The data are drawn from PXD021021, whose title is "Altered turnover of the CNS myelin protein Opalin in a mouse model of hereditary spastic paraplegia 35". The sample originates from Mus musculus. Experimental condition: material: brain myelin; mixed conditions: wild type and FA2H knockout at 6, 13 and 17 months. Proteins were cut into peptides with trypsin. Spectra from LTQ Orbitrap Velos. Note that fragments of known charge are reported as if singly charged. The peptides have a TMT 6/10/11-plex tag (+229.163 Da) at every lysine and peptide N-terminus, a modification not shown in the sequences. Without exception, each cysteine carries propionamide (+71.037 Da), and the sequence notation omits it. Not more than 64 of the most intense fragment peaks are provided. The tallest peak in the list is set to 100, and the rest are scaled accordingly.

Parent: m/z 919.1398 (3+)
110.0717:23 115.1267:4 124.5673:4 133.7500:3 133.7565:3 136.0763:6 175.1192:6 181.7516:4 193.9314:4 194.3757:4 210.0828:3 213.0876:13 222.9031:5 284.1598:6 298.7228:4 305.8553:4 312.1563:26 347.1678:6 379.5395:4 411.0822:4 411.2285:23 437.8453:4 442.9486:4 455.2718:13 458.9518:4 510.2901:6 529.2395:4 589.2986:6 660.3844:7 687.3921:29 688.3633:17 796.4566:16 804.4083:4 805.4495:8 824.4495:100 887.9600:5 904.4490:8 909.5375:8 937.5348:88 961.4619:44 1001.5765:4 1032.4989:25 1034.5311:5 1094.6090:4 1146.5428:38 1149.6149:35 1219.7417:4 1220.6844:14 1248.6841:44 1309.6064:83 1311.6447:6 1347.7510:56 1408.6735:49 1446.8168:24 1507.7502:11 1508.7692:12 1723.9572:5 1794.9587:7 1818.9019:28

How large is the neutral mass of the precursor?
With 1.00728 as the proton mass, (m/z − 1.00728) × 3 = 2754.398 Da.

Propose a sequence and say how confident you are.
SLQEHLPDVVVYNAGTDVLEGDR
Confidence in the match: confident

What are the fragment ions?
{"Imm-H": 110.0717, "Imm-Y": 136.0763, "y1": 175.1192, "int. PD": 213.0876, "int. PDV": 312.1563, "y3": 347.1678, "int. PDVV": 411.2285, "int. PDVVV": 510.2901, "y5": 589.2986, "b4": 687.3921, "y6": 688.3633, "a5": 796.4566, "b12^2": 805.4495, "b5": 824.4495, "y8": 904.4490, "a6": 909.5375, "b6": 937.5348, "y9": 961.4619, "y10": 1032.4989, "b17^2": 1034.5311, "y11": 1146.5428, "b8": 1149.6149, "a9": 1220.6844, "b9": 1248.6841, "y12": 1309.6064, "b10": 1347.7510, "y13": 1408.6735, "b11": 1446.8168, "y14": 1507.7502, "b14": 1794.9587, "y17": 1818.9019}

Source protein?
Histone deacetylase 11 (Hdac11, Q91WA3), residues 245 to 267.

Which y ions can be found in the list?
y1, y3, y5, y6, y8, y9, y10, y11, y12, y13, y14 and y17.

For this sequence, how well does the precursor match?
The calculated m/z comes out at 919.1415, for an error of -1.9 ppm.

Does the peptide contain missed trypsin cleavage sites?
Zero missed sites.